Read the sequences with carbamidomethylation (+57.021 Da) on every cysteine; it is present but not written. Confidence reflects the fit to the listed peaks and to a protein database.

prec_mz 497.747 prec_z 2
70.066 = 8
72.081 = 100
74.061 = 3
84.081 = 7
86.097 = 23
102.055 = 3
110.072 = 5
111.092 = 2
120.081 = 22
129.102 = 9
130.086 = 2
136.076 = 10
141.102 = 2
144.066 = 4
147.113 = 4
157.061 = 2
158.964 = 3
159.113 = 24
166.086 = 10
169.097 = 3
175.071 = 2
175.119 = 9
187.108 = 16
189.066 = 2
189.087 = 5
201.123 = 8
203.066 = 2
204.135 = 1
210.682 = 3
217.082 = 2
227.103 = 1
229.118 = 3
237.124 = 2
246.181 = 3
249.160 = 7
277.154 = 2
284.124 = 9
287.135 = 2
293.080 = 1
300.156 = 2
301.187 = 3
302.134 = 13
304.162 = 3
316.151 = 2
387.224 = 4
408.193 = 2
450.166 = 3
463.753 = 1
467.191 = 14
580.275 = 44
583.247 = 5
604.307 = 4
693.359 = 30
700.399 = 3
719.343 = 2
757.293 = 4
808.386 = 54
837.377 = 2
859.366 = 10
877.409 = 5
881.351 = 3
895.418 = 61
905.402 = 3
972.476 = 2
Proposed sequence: VSDIIM(+31.99)ER (confidence 0.90)
Modifications: dioxidation on M6
Molecular formula: C40H71N11O16S
Bond coverage: 7 of 7
From protein: ABC-type dipeptide/oligopeptide/nickel transport system, permease component (NCAV_1567, A0A2K5ASW4)
Protein's organism: Candidatus Nitrosocaldus
Annotated peaks:
imm. V 72.081
imm. L/I 86.097
imm. E 102.055
a2 159.113
b2-18 169.097
int(SD-28) 175.071
y1 175.119
b2 187.108
int(DI-28) 201.123
int(SD) 203.066
int(DI) 229.118
b3-18 284.124
y2-17 287.135
int(M(+31.99)E) 293.080
b3 302.134
y2 304.162
int(SDI) 316.151
y3-17 450.166
y3 467.191
y4 580.275
y5 693.359
y6 808.386
y7-18 877.409
y7 895.418

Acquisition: Sampled organism(s): Candidatus Nitrosocaldus cavascurensis. Sample conditions: material: cell membrane fraction; medium: freshwater medium with 1 mM ammonium chloride and 1 mM pyruvate; setting: bioreactor batch culture at 68 °C, pH 7.0; extract: n-dodecyl-beta-D-maltoside solubilized membrane proteins, blue-native PAGE gel bands. The proteins were cleaved with trypsin. Spectrometer: Q Exactive HF. Fragment peaks have been charge-reduced to 1+ wherever their charge could be determined.